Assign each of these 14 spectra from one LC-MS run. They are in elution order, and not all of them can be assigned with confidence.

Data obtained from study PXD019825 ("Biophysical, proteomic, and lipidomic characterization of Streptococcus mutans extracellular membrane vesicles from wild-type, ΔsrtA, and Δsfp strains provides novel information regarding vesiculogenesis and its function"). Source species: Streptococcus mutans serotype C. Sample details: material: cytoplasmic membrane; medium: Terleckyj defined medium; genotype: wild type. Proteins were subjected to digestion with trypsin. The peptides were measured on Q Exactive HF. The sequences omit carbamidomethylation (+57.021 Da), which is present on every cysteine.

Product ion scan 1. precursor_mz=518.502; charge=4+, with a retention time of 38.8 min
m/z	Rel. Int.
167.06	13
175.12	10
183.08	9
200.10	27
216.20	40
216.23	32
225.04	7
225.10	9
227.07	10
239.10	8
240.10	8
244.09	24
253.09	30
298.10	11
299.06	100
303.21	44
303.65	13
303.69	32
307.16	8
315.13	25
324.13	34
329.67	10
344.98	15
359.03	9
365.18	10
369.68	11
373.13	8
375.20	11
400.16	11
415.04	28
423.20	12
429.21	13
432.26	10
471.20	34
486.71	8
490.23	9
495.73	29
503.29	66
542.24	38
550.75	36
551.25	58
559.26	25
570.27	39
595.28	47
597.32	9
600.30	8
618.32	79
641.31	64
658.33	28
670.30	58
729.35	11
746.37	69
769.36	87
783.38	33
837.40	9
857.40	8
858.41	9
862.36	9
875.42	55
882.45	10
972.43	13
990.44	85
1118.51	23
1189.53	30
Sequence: VADHFAQIAQDEQDAERK [near certain]
From protein: Peptide chain release factor 1 (prfA, Q8DU64); Observed mass: 2069.979 Da
Peak assignments:
769.36 b7
990.44 y8
618.32 y5
746.37 y6
503.29 y4
641.31 b6
551.25 y9-NH3^2+
875.42 y7
595.28 y10^2+
303.21 y2
570.27 b5
550.75 y9-H2O^2+
471.20 ADHF internal
324.13 ADH internal
1189.53 y10
253.09 DH internal
495.73 y8^2+
200.10 AQ internal
315.13 AQD internal
244.09 QD internal
1118.51 y9
972.43 y8-H2O
429.21 y7-H2O^2+
423.20 b4
729.35 y6-NH3
400.16 DHF internal
432.26 y3
365.18 y6-NH3^2+
882.45 b8
225.10 DH-CO internal
858.41 y7-NH3
857.40 y7-H2O
373.13 QDE internal

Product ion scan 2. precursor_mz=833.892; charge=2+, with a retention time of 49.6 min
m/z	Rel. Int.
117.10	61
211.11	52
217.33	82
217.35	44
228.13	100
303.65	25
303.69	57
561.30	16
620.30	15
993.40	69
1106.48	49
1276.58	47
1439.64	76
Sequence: VQYGLIEEDNTEEK [very likely]
From protein: Protein RecA (recA, P27624); Observed mass: 1665.769 Da
Peak assignments:
228.13 b2
1439.64 y12
993.40 y8
211.11 b2-NH3
1106.48 y9
1276.58 y11
561.30 b5
620.30 y5

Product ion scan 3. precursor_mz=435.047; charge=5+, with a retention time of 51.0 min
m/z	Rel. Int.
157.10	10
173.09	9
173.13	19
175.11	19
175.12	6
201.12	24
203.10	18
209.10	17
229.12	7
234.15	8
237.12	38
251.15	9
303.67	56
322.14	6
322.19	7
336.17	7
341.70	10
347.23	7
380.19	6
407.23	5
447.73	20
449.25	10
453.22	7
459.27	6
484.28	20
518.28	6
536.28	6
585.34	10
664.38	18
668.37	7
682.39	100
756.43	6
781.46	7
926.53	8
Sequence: VTTYGLKDKGVDLVPTHLSK [very likely]
From protein: BMP family protein (lpp, Q4U3W7); Observed mass: 2170.199 Da
Peak assignments:
682.39 y6
201.12 b2
484.28 y4
175.11 TT-CO internal
173.13 a2
664.38 y6-H2O
203.10 TT internal
449.25 PTHL internal
585.34 y5
341.70 y6^2+
157.10 GV internal
251.15 HL internal
926.53 y17-H2O^2+
234.15 y2
347.23 y3
229.12 DL internal
336.17 PTH internal
781.46 y7
536.28 PTHLS internal
322.14 TYG internal

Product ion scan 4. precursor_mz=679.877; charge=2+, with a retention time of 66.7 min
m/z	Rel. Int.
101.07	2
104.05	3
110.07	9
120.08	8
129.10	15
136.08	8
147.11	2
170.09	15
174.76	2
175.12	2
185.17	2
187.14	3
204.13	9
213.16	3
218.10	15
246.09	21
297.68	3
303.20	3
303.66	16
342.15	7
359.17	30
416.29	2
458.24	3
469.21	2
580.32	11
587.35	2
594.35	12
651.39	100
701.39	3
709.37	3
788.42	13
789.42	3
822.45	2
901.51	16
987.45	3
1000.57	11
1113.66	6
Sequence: NMLVLSNGNLVGK [near certain]
From protein: Cell shape-determining protein MreC (mreC, A0AAX1K1D3); Observed mass: 1357.739 Da
Peak assignments:
359.17 b3
246.09 b2
901.51 y9
218.10 a2
129.10 y1-H2O
788.42 y8
1000.57 y10
204.13 y2
342.15 b3-NH3
1113.66 y11
458.24 b4
303.20 y3
701.39 y7
104.05 imm. M
416.29 y4
587.35 y6
147.11 y1

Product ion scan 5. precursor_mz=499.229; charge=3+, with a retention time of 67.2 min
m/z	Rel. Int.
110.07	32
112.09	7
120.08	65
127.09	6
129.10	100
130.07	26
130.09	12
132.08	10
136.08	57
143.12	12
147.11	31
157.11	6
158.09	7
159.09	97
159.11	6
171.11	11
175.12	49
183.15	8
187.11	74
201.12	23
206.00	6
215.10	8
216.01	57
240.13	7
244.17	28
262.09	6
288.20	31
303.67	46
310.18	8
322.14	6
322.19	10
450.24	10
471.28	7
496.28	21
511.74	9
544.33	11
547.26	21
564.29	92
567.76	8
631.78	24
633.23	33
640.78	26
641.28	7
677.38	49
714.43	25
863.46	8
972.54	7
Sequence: M(+15.99)NQNEWLNQFR [near certain]
From protein: Uncharacterized protein (IGS65_000545, A0AAX1K3T2); Observed mass: 1494.665 Da
Peak assignments:
159.09 imm. W
564.29 y4
120.08 imm. F
677.38 y5
175.12 y1
633.23 b5
547.26 y4-NH3
322.19 y2
450.24 y3
863.46 y6
112.09 imm. R-NH3
158.09 y1-NH3
262.09 b2
157.11 y1-H2O

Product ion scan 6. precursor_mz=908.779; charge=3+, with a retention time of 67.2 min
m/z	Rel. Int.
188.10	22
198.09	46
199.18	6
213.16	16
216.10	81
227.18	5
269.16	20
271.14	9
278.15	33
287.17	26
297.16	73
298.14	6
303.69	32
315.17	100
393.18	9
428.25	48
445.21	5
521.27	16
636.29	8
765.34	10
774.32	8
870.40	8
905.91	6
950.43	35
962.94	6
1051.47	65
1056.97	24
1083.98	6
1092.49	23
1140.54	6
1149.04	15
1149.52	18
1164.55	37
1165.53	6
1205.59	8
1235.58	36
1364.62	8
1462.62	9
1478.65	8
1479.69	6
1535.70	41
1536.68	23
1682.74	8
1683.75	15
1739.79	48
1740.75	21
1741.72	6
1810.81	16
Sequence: NTVIIATSNAGFGNEALTGQEDKDMK [near certain]
From protein: ATP-dependent Clp protease ATP-binding subunit (IGS65_003420, A0AAX1K4C1); Observed mass: 2723.315 Da
Peak assignments:
315.17 b3
216.10 b2
297.16 b3-H2O
1051.47 y9
428.25 b4
1739.79 y16
198.09 b2-H2O
1535.70 y14
1164.55 y10
1235.58 y11
950.43 y8
278.15 y2
287.17 a3
1056.97 y20^2+
1092.49 y21^2+
188.10 a2
521.27 y4
213.16 VI internal
1810.81 y17
1149.04 y22^2+
765.34 y6
393.18 y3
1364.62 y12
870.40 y16^2+
1205.59 y23^2+
636.29 y5
1140.54 y22-NH3^2+
1083.98 y21-NH3^2+
199.18 II-CO internal
298.14 b3-NH3
962.94 y18^2+
905.91 y17^2+
227.18 II internal

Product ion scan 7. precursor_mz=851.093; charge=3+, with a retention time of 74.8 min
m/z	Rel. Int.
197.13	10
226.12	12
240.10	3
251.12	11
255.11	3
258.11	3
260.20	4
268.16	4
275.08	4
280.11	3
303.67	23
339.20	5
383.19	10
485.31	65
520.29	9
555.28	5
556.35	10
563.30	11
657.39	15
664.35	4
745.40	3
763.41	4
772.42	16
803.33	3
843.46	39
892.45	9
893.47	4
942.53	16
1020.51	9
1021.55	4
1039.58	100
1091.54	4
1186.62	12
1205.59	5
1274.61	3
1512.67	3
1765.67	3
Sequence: MFKGVTVEQANCFPVADTAPQIK [near certain]
From protein: DUF664 domain-containing protein (IGS65_000680, A0AAX1K2N7); Observed mass: 2550.257 Da
Peak assignments:
1039.58 y10
485.31 y4
843.46 y8
942.53 y9
772.42 y7
657.39 y6
1186.62 y11
226.12 PQ internal
251.12 a2
563.30 b5
197.13 PV internal
383.19 PVAD internal
556.35 y5
520.29 y10^2+
1020.51 b9
892.45 b8
555.28 PVADTA internal
1205.59 b11
339.20 PQI internal
260.20 y2
664.35 b6
268.16 PVA internal
1021.55 y10-H2O
763.41 b7
1091.54 b10
275.08 NC internal
240.10 EQ-H2O internal
258.11 EQ internal
1512.67 b13
745.40 b7-H2O

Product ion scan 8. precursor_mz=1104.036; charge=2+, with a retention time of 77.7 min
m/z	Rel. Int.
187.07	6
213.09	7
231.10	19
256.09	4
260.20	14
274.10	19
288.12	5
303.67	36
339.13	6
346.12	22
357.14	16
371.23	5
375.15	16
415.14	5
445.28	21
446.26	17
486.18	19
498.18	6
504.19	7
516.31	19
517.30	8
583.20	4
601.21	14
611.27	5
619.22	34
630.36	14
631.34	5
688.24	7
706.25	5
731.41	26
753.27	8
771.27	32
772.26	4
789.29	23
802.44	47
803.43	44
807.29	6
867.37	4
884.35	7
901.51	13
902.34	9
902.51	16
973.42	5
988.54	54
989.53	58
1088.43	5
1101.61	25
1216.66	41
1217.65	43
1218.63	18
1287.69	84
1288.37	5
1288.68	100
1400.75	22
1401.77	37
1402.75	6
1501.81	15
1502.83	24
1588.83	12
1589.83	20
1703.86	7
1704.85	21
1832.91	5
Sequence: SGETEDSTIADISVATNAGQIK [near certain]
From protein: Enolase (eno, Q8DTS9); Observed mass: 2206.057 Da
Peak assignments:
1287.69 y13
988.54 y10
802.44 y8
1216.66 y12
619.22 b6
731.41 y7
1101.61 y11
1502.83 y15 M+1
789.29 b8-H2O
1400.75 y14
346.12 TED internal
445.28 y4
1589.83 y16 M+1
486.18 b5-H2O
516.31 y5
231.10 ET internal
274.10 b3
357.14 b4-H2O
375.15 b4
1501.81 y15
260.20 y2
601.21 b6-H2O
630.36 y6
901.51 y9
1588.83 y16
213.09 ET-H2O internal
688.24 b7-H2O
1703.86 y17
504.19 b5
187.07 GE internal
807.29 b8
288.12 GET internal
973.42 b10-H2O
1088.43 b11-H2O
1832.91 y18
371.23 y3-NH3
706.25 b7
256.09 b3-H2O

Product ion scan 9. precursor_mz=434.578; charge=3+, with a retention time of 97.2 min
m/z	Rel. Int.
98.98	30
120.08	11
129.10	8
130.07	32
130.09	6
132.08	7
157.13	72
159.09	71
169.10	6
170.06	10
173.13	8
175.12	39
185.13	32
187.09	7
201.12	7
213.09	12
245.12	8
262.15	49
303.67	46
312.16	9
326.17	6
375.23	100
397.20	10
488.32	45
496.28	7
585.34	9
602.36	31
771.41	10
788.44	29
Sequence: ALETVWNIISR [near certain]
From protein: Methionine--tRNA ligase (metG, A0AAX1K2M5); Observed mass: 1300.712 Da
Peak assignments:
375.23 y3
157.13 a2
159.09 imm. W
262.15 y2
488.32 y4
175.12 y1
185.13 b2
602.36 y5
788.44 y6
397.20 b4-H2O
771.41 y6-NH3
585.34 y5-NH3
245.12 y2-NH3
173.13 TV-CO internal
496.28 b5-H2O
201.12 TV internal

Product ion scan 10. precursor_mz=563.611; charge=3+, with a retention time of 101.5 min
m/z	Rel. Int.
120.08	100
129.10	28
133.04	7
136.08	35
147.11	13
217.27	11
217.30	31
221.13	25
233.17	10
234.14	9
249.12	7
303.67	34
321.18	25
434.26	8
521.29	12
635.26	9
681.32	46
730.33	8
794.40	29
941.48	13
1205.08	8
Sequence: TFAADELFICSLSSK [near certain]
From protein: Glutamate synthase large subunit (gltB, A0AAX1K0V6); Observed mass: 1687.811 Da
Peak assignments:
120.08 imm. F
681.32 y6
794.40 y7
129.10 y1-H2O
221.13 a2
321.18 y3
147.11 y1
521.29 y5
635.26 b6
234.14 y2
434.26 y4
730.33 b7-H2O
133.04 imm. C(cam)
249.12 b2

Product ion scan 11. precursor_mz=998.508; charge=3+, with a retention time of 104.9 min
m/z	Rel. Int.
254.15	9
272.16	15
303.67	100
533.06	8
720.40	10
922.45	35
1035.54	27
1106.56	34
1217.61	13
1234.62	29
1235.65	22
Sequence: VVTGLELKDMSDDDLKQALSDEVVFAR [toss-up]
Observed mass: 2992.502 Da
Peak assignments:
922.45 y8
1234.62 y11
1035.54 y9
272.16 TGL internal
1217.61 y11-NH3
720.40 y6
254.15 TGL-H2O internal

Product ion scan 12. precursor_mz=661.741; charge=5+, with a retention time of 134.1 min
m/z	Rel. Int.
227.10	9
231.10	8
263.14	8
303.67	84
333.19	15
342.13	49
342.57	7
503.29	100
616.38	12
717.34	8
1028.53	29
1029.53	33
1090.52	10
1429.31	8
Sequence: VGSNDNFDKLTIEIMTNGTIIPEDALGLSAR [toss-up]
Observed mass: 3303.669 Da
Peak assignments:
503.29 y5
342.13 PED internal
333.19 y3
616.38 y6
1090.52 b10
227.10 PE internal

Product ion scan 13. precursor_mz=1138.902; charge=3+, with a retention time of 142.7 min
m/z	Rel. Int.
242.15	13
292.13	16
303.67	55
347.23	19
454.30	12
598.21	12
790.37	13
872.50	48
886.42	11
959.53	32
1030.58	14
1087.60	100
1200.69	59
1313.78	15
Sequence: ITNPSNYLYFYDFGDYQIIGASPESLVSLK [very likely]
From protein: Anthranilate synthase component 1 (trpE, A0AAX1K1B5); Observed mass: 3413.684 Da
Peak assignments:
1087.60 y11
1200.69 y12
872.50 y8
959.53 y9
347.23 y3
292.13 YQ internal
1313.78 y13
1030.58 y10
790.37 b7
242.15 QI internal
886.42 b8-NH3

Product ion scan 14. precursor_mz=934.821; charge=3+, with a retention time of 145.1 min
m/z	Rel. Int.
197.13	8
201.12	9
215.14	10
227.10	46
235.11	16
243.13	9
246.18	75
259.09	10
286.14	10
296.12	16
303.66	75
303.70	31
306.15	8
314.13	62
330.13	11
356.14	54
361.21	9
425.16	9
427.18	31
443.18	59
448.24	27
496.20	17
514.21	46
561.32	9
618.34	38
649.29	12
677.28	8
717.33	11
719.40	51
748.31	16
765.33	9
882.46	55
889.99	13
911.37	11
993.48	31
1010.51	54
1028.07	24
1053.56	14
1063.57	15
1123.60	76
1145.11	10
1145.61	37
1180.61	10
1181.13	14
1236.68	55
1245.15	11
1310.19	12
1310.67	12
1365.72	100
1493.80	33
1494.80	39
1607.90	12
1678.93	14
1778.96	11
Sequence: SPEEAYAYLTALKEIIQYTGISDVK [near certain]
From protein: Aspartyl/glutamyl-tRNA(Asn/Gln) amidotransferase subunit B (gatB, Q8DSG6); Observed mass: 2801.441 Da
Peak assignments:
1365.72 y12
1123.60 y10
246.18 y2
314.13 b3
443.18 b4
882.46 y8
1236.68 y11
356.14 PEE internal
1010.51 y9
719.40 y7
227.10 PE internal
514.21 b5
1494.80 y13 M+1
618.34 y6
1493.80 y13
427.18 PEEA internal
993.48 y9-NH3
448.24 y4
1028.07 y18^2+
496.20 b5-H2O
296.12 b3-H2O
235.11 AY internal
748.31 b7
889.99 y16^2+
1778.96 y16
911.37 b8
1245.15 y22^2+
330.13 EEA internal
215.14 LT internal
1145.11 y20^2+
286.14 a3
259.09 EE internal
243.13 EI internal
361.21 y3
201.12 IS internal
561.32 y5
425.16 b4-H2O
677.28 b6
306.15 AYA internal
197.13 LT-H2O internal